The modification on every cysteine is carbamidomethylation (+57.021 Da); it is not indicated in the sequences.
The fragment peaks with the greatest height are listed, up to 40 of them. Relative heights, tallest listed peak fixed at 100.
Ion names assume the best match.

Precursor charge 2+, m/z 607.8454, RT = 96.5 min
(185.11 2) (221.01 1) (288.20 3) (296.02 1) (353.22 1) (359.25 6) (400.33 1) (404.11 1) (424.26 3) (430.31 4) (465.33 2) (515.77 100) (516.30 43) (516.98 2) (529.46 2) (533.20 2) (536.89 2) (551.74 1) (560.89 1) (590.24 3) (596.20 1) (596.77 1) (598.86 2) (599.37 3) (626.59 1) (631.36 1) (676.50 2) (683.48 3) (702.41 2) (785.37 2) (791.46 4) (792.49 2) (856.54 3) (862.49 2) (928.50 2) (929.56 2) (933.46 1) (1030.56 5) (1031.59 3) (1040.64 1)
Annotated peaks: y2 +LR = 288.20 | y3 +A = 359.25 | y4 +A = 430.31 | y7 +DFV = 791.46 | y10 +PAA = 1030.56 | y10(2+) = 515.77 | b5 = 424.26 | b8 +DFV = 785.37 | b9 +A = 856.54 | b11 +AL = 1040.64 | y7+i = 792.49 | y10+i = 1031.59
Peptide: LAPAADFVAALR - 0.99
Modified residues: none | Chemical formula: C56H91N15O15 | Mass error: -4.7 ppm | Explained intensity: 60% | Backbone bonds with an ion: 6 of 11 | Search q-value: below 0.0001 | Source protein: Indole-3-glycerol phosphate synthase (AB1Y20_009226, A0AB34K0Z5) | Taxon: Prymnesium parvum

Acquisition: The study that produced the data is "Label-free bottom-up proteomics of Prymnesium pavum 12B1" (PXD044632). Material from Prymnesium parvum was analysed. enzyme=trypsin. The instrument was Orbitrap Fusion, and the fragmentation method was CID. Expect fragment mass errors of up to 0.5 m/z.